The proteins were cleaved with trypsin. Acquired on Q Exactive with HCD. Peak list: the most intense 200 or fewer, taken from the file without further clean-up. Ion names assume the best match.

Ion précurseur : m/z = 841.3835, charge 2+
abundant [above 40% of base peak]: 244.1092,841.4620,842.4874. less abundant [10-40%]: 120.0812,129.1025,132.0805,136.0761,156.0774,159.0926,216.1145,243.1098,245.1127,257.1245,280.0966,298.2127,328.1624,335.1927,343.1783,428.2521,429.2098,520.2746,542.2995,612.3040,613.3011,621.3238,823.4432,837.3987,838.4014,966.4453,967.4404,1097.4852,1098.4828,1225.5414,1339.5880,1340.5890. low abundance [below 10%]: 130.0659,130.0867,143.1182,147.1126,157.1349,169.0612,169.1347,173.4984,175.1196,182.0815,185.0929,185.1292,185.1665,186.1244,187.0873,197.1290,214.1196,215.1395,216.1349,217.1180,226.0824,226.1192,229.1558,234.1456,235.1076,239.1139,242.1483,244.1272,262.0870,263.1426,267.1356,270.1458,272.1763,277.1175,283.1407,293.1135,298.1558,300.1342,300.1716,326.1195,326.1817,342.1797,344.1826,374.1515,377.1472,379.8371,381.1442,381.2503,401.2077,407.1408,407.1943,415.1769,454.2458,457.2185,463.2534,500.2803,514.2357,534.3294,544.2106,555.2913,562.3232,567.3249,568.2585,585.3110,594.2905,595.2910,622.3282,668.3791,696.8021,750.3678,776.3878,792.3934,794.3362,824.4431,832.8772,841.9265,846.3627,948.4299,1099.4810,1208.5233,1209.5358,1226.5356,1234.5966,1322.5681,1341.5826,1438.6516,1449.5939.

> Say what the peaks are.
147.11 -> y1 | 234.15 -> y2 | 335.19 -> y3 | 463.25 -> y4 | 520.27 -> y5 | 621.32 -> y6 | 750.37 -> y7 | 837.40 -> y8 | 966.45 -> y9 | 1097.49 -> y10 | 1225.54 -> y11 | 1339.59 -> y12 | 1438.65 -> y13 | 244.11 -> b2 | 343.18 -> b3 | 457.22 -> b4 | 129.10 -> y1-18 | 130.09 -> y1-17 | 216.13 -> y2-18 | 948.43 -> y9-18 | 1208.52 -> y11-17 | 1322.57 -> y12-17 | 568.26 -> b5-17 | 216.11 -> a2 | 832.88 -> parent-17(2+) | 186.12 -> int(VN-28) | 214.12 -> int(VN) | 243.11 -> int(NQ) | 342.18 -> int(VNQ) | 374.15 -> int(NQM) | 159.09 -> imm. W | 217.12 -> a2 iso1 | 245.11 -> b2 iso1 | 344.18 -> b3 iso1 | 622.33 -> y6 iso1 | 838.40 -> y8 iso1 | 967.44 -> y9 iso1 | 1098.48 -> y10 iso1 | 1099.48 -> y10 iso2 | 1209.54 -> y11-17 iso1 | 1226.54 -> y11 iso1 | 1340.59 -> y12 iso1 | 1341.58 -> y12 iso2

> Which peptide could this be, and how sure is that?
1) GWVNQMESETGQTSK, probability 99%

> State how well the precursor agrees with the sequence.
Referenced to the computed m/z of 841.3780, the error is +6.6 ppm.

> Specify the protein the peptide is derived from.
Ras-GAP domain-containing protein (NEMVEDRAFT_v1g218988, A7SXE3), residues 185 to 199.